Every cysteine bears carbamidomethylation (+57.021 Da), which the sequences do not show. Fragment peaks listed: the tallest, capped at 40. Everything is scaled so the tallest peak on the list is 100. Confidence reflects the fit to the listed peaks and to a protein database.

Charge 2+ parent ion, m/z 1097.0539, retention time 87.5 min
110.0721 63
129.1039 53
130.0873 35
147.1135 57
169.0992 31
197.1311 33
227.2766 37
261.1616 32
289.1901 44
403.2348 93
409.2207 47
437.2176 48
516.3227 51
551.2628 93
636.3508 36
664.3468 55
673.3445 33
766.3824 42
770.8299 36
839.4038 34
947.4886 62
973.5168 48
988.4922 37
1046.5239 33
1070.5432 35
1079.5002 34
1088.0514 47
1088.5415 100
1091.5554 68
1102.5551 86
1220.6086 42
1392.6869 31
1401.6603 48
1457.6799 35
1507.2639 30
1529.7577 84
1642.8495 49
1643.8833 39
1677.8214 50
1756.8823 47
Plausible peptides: {"LGEHNID(-h2o)VLEGNEQFINAAK": "fairly high"}
Mods: dehydration on D7
Theoretical neutral mass: 2192.0862 Da
Error: +3.2 ppm
Share of listed intensity explained: 75%
Cleavages seen: 11 of 19
Protein: Trypsin (P00761)
Residues: 58-77
Protein's organism: Sus scrofa
Order not shown by the fragments: L1-E3, D7-L9, G11-F15
What each peak is: 110.0721 immonium H | 129.1039 y1-18 | 130.0873 y1-17 | 147.1135 y1 | 261.1616 internal FI | 289.1901 y3 | 403.2348 y4 | 409.2207 a4 | 437.2176 b4 | 516.3227 y5 | 551.2628 b5 | 636.3508 a6 | 664.3468 b6 | 839.4038 b15^2 | 947.4886 y17^2 | 973.5168 b9 | 988.4922 b18^2 | 1088.0514 precursor-18^2 | 1088.5415 precursor-17^2 | 1091.5554 y10 | 1102.5551 b10 | 1220.6086 y11 | 1529.7577 y14 | 1642.8495 y15 | 1677.8214 b15 | 1756.8823 y16

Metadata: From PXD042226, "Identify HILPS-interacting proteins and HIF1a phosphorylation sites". The sample was obtained from Homo sapiens. The sample: material: RNA pull-down eluate; treatment: bait: biotinylated sense HILPS RNA. Cleavage enzyme: trypsin. MS/MS on Q Exactive, fragmentation by HCD.